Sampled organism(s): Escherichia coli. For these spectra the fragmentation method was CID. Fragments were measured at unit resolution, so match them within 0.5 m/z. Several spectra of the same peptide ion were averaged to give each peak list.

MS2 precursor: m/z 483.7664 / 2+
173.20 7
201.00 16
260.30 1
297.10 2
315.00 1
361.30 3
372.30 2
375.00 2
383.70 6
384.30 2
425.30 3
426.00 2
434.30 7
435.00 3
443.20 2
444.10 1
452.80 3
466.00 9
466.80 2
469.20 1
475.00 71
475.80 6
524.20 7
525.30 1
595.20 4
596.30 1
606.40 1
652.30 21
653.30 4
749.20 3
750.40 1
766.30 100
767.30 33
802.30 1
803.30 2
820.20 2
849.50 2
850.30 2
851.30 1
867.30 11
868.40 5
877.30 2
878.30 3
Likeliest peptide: VTNGAYTLK
Estimated probability: 99%
Runners-up: none
PTMs: none; Elemental formula: C43H71N11O14; Explained intensity: 84%; Bonds covered: 6 of 8; Protein match: Periplasmic oligopeptide-binding protein OppA (oppA, P23843)
Fragment assignments: 201.00 is b(2); 297.10 is b(3)-H2O; 361.30 is y(3); 383.70 is y(7)++; 434.30 is y(8)++; 443.20 is b(5); 475.00 is p-H2O++; 524.20 is y(4); 525.30 is y(4) iso1; 595.20 is y(5); 596.30 is y(5) iso1; 652.30 is y(6); 653.30 is y(6) iso1; 749.20 is y(7)-NH3; 766.30 is y(7); 767.30 is y(7) iso1; 850.30 is y(8)-NH3; 851.30 is y(8)-NH3 iso1; 867.30 is y(8); 868.40 is y(8) iso1